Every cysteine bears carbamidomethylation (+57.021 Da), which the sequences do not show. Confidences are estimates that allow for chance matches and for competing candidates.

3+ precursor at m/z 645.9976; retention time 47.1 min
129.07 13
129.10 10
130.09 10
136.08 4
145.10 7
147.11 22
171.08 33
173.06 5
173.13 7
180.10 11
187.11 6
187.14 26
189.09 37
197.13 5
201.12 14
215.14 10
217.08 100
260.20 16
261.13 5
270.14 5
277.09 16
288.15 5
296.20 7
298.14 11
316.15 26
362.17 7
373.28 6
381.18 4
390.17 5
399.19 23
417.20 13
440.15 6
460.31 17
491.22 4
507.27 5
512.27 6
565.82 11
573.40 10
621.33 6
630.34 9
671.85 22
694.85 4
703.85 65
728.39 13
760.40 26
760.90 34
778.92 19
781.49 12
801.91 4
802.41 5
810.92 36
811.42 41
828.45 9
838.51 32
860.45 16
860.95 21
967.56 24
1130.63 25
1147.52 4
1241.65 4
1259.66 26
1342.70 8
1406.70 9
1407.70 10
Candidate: TDVTIM(ox)EYEGHALSLLK
How sure: confident
Modified residues: oxidation on M6; Formula: C85H138N20O29S; Monoisotopic mass: 1934.9659 Da; Explained intensity: 90%; Protein match: Ceramide kinase-like protein (CERKL, Q49MI3); Location: 201-217; Species: Homo sapiens; Order not shown by the fragments: T1-D2, H11-A12
Assignments:
mz,ion
147.11,y1+
260.20,y2+
373.28,y3+
187.14,y3++
460.31,y4+
573.40,y5+
781.49,y7+
838.51,y8+
967.56,y9+
1130.63,y10+
565.82,y10++
1259.66,y11+
630.34,y11++
1406.70,y12+
703.85,y12++
760.40,y13++
810.92,y14++
860.45,y15++
217.08,b2+
316.15,b3+
417.20,b4+
129.10,y1-H2O+
130.09,y1-NH3+
1241.65,y11-H2O+
621.33,y11-H2O++
1342.70,y12-CH4SO+
671.85,y12-CH4SO++
694.85,y12-H2O++
728.39,y13-CH4SO++
778.92,y14-CH4SO++
801.91,y14-H2O++
802.41,y14-NH3++
828.45,y15-CH4SO++
298.14,b3-H2O+
399.19,b4-H2O+
512.27,b5-H2O+
189.09,a2+
288.15,a3+
173.13,int. VT-CO
197.13,int. TI-H2O
201.12,int. VT
215.14,int. TI
261.13,int. IM(ox)
277.09,int. M(ox)E
362.17,int. TIM(ox)
390.17,int. IM(ox)E
440.15,int. M(ox)EY
491.22,int. TIM(ox)E
136.08,imm Y
760.90,y13++ 13C
811.42,y14++ 13C
860.95,y15++ 13C
1407.70,y12+ 13C

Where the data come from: Derived from Homo sapiens. Digested with trypsin. The method of fragmentation was HCD.